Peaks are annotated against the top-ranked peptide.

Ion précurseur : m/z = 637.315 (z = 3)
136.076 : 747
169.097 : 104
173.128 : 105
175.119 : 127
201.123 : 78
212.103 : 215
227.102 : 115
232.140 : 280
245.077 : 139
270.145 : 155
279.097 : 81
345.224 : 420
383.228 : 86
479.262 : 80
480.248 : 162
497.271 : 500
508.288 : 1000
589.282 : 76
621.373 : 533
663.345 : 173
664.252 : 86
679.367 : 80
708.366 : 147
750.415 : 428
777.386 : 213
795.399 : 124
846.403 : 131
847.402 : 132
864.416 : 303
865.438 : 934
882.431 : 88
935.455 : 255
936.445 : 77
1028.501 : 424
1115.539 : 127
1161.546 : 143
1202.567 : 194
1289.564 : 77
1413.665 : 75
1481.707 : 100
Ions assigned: 175.119: y1+; 232.140: y2+; 345.224: y3+; 508.288: y4+; 621.373: y5+; 750.415: y6+; 865.438: y7+; 1028.501: y8+; 1115.539: y9+; 1202.567: y10+; 1413.665: y12+; 169.097: b2+; 270.145: b3+; 383.228: b4+; 497.271: b5+; 708.366: b7+; 795.399: b8+; 882.431: b9+; 1289.564: b12+; 479.262: b5-H2O+; 480.248: b5-NH3+; 777.386: b8-H2O+; 864.416: b9-H2O+; 212.103: int. NP; 245.077: int. DE; 279.097: int. YD; 136.076: imm(Y)
Best match: PATINPNSSYDELYIGR
Confidence: firm, 99%
Alternatives: none
Modifications: none
Cleavages seen: 14 of 16
Order not shown by the fragments: P1-A2, P6-N7

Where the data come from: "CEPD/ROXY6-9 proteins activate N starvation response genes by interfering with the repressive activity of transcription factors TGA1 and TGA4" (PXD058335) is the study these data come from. Taxonomy: Arabidopsis thaliana. Sample details: strain: Col-0; material: root; treatment: biotin 150 µM, 1 h; extract: streptavidin pull-down of biotinylated proteins. Protease for the digest: trypsin. The mass spectrometer was Q Exactive HF. Fragments with a clear isotope pattern were recalculated as singly charged ions.